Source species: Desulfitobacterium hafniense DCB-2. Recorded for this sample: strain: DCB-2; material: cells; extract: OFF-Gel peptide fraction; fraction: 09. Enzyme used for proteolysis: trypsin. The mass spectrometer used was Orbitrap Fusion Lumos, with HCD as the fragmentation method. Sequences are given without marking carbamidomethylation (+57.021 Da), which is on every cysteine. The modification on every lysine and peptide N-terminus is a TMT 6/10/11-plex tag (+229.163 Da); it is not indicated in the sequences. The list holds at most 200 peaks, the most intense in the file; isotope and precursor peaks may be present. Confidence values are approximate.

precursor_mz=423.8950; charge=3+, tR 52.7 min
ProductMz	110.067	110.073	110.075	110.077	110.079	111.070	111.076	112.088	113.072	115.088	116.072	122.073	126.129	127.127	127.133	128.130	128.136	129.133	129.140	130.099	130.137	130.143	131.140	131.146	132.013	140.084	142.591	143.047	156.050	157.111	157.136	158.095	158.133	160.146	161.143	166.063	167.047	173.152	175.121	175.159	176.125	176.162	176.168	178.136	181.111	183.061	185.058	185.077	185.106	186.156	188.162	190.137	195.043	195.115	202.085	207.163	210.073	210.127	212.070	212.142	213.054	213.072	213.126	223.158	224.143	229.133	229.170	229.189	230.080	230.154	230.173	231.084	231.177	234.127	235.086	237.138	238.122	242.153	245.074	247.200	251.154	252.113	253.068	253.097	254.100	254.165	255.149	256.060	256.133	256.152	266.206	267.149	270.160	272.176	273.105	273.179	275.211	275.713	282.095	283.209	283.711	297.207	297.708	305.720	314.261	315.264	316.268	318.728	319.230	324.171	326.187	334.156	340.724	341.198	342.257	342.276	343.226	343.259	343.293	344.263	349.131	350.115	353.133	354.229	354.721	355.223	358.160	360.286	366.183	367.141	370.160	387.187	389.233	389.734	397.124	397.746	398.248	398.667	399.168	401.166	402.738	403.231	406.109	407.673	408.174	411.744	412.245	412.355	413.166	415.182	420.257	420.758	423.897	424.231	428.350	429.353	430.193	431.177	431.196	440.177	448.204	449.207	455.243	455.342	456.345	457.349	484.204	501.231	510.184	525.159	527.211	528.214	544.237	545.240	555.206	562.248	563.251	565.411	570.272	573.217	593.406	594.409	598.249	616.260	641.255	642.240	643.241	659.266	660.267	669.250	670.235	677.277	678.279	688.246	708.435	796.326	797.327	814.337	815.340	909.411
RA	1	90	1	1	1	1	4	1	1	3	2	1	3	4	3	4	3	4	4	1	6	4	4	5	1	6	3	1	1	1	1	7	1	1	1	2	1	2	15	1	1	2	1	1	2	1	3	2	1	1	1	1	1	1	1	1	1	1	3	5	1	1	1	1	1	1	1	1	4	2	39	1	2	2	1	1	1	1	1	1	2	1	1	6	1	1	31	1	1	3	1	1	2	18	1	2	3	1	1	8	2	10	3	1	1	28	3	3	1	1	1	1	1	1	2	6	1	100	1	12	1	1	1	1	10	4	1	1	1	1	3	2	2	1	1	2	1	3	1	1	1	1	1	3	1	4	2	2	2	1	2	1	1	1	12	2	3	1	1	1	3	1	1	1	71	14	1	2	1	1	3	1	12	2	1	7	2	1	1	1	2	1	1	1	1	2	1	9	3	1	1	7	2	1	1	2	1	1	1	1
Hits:
1. LLHDNCP(+15.99)R: 0.80
Observed mass: 1268.663 Da
Fragment matches:
175.121: y1
448.204: y3
562.248: y4
677.277: y5
814.337: y6
407.673: y6(2+)
343.259: b1
456.345: b2
593.406: b3
297.207: b3(2+)
708.435: b4
354.721: b4(2+)
411.744: b5(2+)
157.111: y1-H2O
158.095: y1-NH3
270.160: y2-H2O
430.193: y3-H2O
431.177: y3-NH3
544.237: y4-H2O
659.266: y5-H2O
796.326: y6-H2O
398.667: y6-H2O(2+)
909.411: y7-H2O
402.738: b5-H2O(2+)
403.231: b5-NH3(2+)
315.264: a1
428.350: a2
565.411: a3
423.897: parent(3+)
202.085: int. DN-CO
223.158: int. LH-CO
230.080: int. DN
251.154: int. LH
253.097: int. HD
366.183: int. LHD
367.141: int. HDN
110.073: imm H
112.088: imm R-NH3
230.173: whole tag
126.129: reporter ion
127.127: reporter ion
127.133: reporter ion
128.130: reporter ion
128.136: reporter ion
129.133: reporter ion
129.140: reporter ion
130.137: reporter ion
130.143: reporter ion
131.140: reporter ion
131.146: reporter ion
176.125: y1 isotope
231.084: int. DN isotope
231.177: whole tag isotope
254.100: int. HD isotope
297.708: b3(2+) isotope
316.268: a1 isotope
344.263: b1 isotope
355.223: b4(2+) isotope
399.168: y6-H2O(2+) isotope
408.174: y6(2+) isotope
412.245: b5(2+) isotope
424.231: parent(3+) isotope
429.353: a2 isotope
431.196: y3-H2O isotope
449.207: y3 isotope
457.349: b2 isotope
545.240: y4-H2O isotope
563.251: y4 isotope
594.409: b3 isotope
660.267: y5-H2O isotope
678.279: y5 isotope
797.327: y6-H2O isotope
815.340: y6 isotope